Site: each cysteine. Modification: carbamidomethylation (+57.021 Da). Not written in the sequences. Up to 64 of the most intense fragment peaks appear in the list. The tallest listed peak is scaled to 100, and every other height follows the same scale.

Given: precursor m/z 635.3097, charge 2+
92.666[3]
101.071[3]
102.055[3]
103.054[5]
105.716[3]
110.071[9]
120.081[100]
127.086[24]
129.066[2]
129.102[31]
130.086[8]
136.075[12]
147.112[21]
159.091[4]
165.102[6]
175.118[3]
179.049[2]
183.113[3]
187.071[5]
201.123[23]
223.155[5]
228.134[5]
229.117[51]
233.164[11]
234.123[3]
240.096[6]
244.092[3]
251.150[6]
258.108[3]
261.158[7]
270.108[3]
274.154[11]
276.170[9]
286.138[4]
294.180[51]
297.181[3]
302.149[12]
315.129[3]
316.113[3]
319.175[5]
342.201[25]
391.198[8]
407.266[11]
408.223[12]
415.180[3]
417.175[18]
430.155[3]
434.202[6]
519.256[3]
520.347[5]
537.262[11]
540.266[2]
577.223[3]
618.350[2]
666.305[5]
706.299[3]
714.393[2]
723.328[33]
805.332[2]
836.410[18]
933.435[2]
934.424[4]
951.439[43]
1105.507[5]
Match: FK[+43.0058]DLGEENFK
Confidence: favoured, 75%
Alternatives: [+43.0058]-FKDLGEENFK - outside chance, 15%
The fragments leave the site open.
Protein: Albumin (ALB, P02768) | Residues: 35-44 | Organism: Homo sapiens
Peaks accounted for for the first candidate: 102.055: immonium E, 120.081: immonium F, 129.102: y1-H2O, 130.086: y1-NH3, 147.112: y1, 187.071: GE internal, 201.123: DL-CO internal, 229.117: DL internal, 244.092: EN internal, 276.170: y2-H2O, 286.138: DLG internal, 294.180: y2, 302.149: b2-NH3, 316.113: GEE internal, 319.175: b2, 391.198: y3-NH3, 408.223: y3, 415.180: DLGE internal, 417.175: b3-NH3, 430.155: GEEN internal, 434.202: b3, 519.256: y4-H2O, 537.262: y4, 666.305: y5, 706.299: y6-NH3, 723.328: y6, 836.410: y7, 933.435: y8-H2O, 951.439: y8

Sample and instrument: Organism(s): Homo sapiens. Salivary proteins methanol/chloroform precipitated, FASP trypsin digestion, C18 desalting; nanoLC C18 (60 min 6-40% acetonitrile gradient) on Q Exactive Orbitrap, top-10 data-dependent acquisition, positive mode. The sample: material: saliva. The digesting enzyme was trypsin. Which instrument and fragmentation? Q Exactive and HCD.